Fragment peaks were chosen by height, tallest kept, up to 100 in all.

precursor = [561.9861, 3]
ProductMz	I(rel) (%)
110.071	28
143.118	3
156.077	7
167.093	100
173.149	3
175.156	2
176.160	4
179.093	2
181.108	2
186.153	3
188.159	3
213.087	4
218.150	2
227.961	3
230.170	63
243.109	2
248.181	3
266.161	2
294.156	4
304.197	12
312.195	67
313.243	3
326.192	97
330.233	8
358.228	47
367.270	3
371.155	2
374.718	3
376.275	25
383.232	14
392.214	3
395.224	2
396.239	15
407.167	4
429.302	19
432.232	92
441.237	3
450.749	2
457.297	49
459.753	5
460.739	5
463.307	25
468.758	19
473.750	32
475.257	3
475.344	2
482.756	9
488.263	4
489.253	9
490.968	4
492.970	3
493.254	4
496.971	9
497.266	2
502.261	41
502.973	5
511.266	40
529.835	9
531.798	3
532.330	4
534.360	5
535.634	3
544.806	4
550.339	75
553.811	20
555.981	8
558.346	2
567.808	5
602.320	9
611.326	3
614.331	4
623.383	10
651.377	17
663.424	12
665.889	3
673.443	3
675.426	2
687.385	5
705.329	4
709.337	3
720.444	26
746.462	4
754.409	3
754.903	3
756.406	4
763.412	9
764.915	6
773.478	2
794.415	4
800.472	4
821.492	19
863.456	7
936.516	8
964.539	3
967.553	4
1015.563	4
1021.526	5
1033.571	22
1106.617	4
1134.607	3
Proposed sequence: (+229.16)-QVH(+57.02)PDTGISSK(+229.16) - 90%
Modified residues: a TMT 6/10/11-plex tag on the N-terminus, carbamidomethylation on H3 and a TMT 6/10/11-plex tag on K11
Monoisotopic mass: 1682.9357 Da
Share of listed intensity explained: 66%
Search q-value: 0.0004
Observed mass: 1682.936 Da
Order taken from the database: none
Marked peaks: b3++ 326.19 | b5++ 432.23 | y3+ 550.34 | intact tag 230.17 | b2+ 457.30 | b1+ 358.23 | b7-H2O++ 502.26 | b7++ 511.27 | b6-H2O++ 473.75 | Imm-H 110.07 | y5+ 720.44 | y2+ 463.31 | y1+ 376.28 | y8+ 1033.57 | a2+ 429.30 | y7++ 468.76 | y6+ 821.49 | b3+ 651.38 | y4+ 663.42 | a3+ 623.38 | b6++ 482.76 | b9-H2O++ 602.32 | precursor-H2O+++ 555.98 | a1+ 330.23 | y7+ 936.52 | b5+ 863.46 | b7+ 1021.53 | b8++ 567.81 | int PD 213.09 | a8+ 1106.62 | y8-H2O+ 1015.56 | y9++ 614.33 | y3-H2O+ 532.33 | int VH(+57.02) 294.16 | int H(+57.02)PD 407.17 | b4++ 374.72 | b9++ 611.33 | b8+ 1134.61 | int VH(+57.02)-CO 266.16 | int PDTG 371.16

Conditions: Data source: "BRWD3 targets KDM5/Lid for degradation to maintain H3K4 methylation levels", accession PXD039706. The sample derives from Drosophila melanogaster. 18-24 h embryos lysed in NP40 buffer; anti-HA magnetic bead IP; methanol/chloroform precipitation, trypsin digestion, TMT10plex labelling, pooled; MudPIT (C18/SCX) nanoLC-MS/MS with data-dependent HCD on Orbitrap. Recorded for this sample: material: embryos; time: 18-24 h after egg laying; extract: anti-HA immunoprecipitation; mixed conditions: BRWD3-HA IP and Oregon-R control IP, 3 replicates each. Cleaved with trypsin. Instrument = Orbitrap Fusion; fragmentation = HCD.